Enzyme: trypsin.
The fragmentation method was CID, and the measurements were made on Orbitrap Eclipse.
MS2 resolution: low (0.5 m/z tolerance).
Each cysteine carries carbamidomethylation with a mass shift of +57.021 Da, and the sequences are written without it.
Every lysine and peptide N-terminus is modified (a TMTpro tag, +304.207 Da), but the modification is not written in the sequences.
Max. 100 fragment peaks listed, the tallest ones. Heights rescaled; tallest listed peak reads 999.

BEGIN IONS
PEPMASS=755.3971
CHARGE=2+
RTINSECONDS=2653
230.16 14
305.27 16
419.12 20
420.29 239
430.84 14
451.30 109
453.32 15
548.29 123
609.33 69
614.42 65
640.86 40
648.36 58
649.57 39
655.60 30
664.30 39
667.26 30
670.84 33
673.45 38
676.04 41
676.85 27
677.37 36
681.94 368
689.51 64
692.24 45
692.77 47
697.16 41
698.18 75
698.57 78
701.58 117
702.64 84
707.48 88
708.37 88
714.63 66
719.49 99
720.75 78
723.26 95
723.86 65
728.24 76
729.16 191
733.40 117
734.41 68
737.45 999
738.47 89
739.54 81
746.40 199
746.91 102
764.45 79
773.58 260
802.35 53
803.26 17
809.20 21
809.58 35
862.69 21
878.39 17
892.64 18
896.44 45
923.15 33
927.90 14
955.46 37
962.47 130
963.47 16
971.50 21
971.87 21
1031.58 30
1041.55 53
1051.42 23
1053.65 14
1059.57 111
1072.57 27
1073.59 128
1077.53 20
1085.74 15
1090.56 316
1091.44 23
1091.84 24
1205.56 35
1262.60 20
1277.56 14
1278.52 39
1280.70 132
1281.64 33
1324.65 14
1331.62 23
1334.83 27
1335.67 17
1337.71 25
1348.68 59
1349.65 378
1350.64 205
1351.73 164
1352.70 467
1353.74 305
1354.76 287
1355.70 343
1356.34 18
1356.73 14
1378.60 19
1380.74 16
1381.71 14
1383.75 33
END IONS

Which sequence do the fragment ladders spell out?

Precursor m/z 755.3971 at 2+ works out to 1508.780 Da neutral mass.

Starting from water plus a proton (19.018), the y series reads from the C-terminus:
y1 451.30: +432.28 = K(+304.21)
y2 614.42: +163.12 = Y
y3 701.58: +87.16 = S
y5 962.47: +260.89 = perhaps C(+57.02) + T, or F + N, or M(+15.99) + N (order unknown)
y6 1090.56: +128.09 = Q
Taking the last y ion from MH+ leaves 419.23 = D with the terminal +304.21

The b series goes from the N-terminus, and its starting value is a proton (1.007):
b1 420.29: +419.28 = D with the terminal +304.21
b2 548.29: +128.00 = Q
b3 708.37: +160.08 = C(+57.02)
b5 896.44: +188.07 = perhaps G + M, or S + T (order unknown)
b6 1059.57: +163.13 = Y
The gap from the last b ion to the whole peptide (MH+, less water) is 432.21, which corresponds to K(+304.21)

The complement of y 701.58 lies 100.84 from b 708.37: T

Answer: the peptide is DQCTSYK, with calculated mass 1508.779 Da.

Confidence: high
Identified fragments:
420.29: b1
451.30: y1
548.29: b2
614.42: y2
701.58: y3
708.37: b3
746.40: prec-H2O++
878.39: b5-H2O
896.44: b5
962.47: y5
963.47: y5 iso1
1041.55: b6-H2O
1059.57: b6
1072.57: y6-H2O
1073.59: y6-NH3
1090.56: y6
1091.44: y6 iso1